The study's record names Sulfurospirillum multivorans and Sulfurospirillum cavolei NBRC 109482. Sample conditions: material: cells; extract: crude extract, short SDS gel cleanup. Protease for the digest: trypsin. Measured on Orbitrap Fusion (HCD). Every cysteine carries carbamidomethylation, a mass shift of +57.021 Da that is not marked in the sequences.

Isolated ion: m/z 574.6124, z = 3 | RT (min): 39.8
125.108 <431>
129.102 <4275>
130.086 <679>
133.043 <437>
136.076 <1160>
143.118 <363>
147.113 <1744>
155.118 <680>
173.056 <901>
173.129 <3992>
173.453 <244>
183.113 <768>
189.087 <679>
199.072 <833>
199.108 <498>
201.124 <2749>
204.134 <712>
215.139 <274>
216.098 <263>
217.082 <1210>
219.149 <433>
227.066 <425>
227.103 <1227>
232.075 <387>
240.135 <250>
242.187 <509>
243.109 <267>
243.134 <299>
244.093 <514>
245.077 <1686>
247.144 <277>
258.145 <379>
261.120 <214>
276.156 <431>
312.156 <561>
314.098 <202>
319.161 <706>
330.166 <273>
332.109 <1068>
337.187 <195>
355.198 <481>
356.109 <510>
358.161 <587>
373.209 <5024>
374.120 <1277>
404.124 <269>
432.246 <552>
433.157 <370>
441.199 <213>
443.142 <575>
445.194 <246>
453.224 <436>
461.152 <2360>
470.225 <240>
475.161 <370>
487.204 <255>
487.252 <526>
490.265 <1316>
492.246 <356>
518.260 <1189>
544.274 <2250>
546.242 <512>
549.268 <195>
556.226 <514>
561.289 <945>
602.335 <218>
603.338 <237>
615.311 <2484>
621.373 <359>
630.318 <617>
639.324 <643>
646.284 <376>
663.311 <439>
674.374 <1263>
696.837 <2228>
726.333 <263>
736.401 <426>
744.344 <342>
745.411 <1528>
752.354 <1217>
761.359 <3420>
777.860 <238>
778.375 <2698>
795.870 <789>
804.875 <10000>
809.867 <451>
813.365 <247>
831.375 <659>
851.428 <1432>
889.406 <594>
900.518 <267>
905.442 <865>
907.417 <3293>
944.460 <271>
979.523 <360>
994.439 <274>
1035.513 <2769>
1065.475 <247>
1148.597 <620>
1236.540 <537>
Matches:
* LSEDEIKEYAGNPEK [confident, 99%]
PTMs: none
Chemical formula: C74H116N18O29
Error: -0.1 ppm
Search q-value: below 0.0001
Protein: Trigger factor (tig, A0AA86APX4)
Species: Sulfurospirillum multivorans
Order not shown by the fragments: none
Fragment assignments: y14^2 = 804.875 | y3 = 373.209 | y1-H2O = 129.102 | a2 = 173.129 | y13^2 = 761.359 | y8 = 907.417 | y9 = 1035.513 | b2 = 201.124 | y7 = 778.375 | y6 = 615.311 | internal-SEDE = 461.152 | y5 = 544.274 | y12^2 = 696.837 | y1 = 147.113 | internal-ED = 245.077 | internal-EDE = 374.120 | internal-PE = 227.103 | y13-H2O^2 = 752.354 | internal-SE = 217.082 | y9^2 = 518.260 | immonium Y = 136.076 | internal-SED = 332.109 | internal-SE-H2O = 199.072 | y14-H2O^2 = 795.870 | b2-H2O = 183.113 | y1-NH3 = 130.086 | internal-SE-CO = 189.087 | y11^2 = 639.324 | y10 = 1148.597 | y11-H2O^2 = 630.318 | y8-H2O = 889.406 | internal-DEI = 358.161 | b3-H2O = 312.156 | y4 = 487.252 | b5-H2O = 556.226 | internal-EDE-H2O = 356.109 | internal-IK = 242.187 | internal-PE-CO = 199.108 | y3-H2O = 355.198 | y2 = 276.156 | internal-ED-H2O = 227.066 | y2-H2O = 258.145 | internal-KEYA = 492.246 | internal-EI = 243.134 | internal-EI-CO = 215.139 | b3 = 330.166 | b8 = 944.460 | internal-AGN = 243.109 | internal-EDEI = 487.204 | b4 = 445.194 | y4-NH3 = 470.225 | internal-SED-H2O = 314.098